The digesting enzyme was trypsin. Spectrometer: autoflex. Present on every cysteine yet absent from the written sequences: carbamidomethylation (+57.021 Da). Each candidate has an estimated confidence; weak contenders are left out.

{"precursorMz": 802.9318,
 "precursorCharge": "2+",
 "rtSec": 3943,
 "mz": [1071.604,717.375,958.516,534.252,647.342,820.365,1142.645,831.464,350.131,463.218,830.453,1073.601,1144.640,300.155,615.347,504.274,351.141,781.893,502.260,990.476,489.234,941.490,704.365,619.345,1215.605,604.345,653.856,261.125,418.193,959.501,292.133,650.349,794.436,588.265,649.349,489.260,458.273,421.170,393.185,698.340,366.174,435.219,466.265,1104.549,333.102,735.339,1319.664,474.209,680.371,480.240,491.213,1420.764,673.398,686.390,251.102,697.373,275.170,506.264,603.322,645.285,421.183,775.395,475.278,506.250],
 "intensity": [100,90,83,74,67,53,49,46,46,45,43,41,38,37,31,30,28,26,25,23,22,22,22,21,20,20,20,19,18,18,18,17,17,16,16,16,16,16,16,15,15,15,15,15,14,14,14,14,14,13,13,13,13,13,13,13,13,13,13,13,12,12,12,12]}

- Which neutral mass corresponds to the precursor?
  1603.849 Da, obtained as 2 × (m/z − 1.00728).

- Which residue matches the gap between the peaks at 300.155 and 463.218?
  The residue matching the gap of 163.063 is tyrosine (Y), residue mass 163.063.

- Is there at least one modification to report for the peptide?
  No, none.

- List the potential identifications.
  {"ALDYALQINVIEDK": 0.99}

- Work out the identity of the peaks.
  b3 300.155, b4 463.218, y4 504.274, a5 506.264, b5 534.252, a6 619.345, b6 647.342, y6 717.375, b7 775.395, y7 830.453, y7 M+1 831.464, y8-17 941.490, y8 958.516, y9 1071.604, y10 1142.645

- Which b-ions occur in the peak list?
  b3, b4, b5, b6 and b7.

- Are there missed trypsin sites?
  The peptide contains none.

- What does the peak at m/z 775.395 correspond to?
  At m/z 775.395 the ion is b7, which denotes the first 7 residues (ALDYALQ), charge 1+.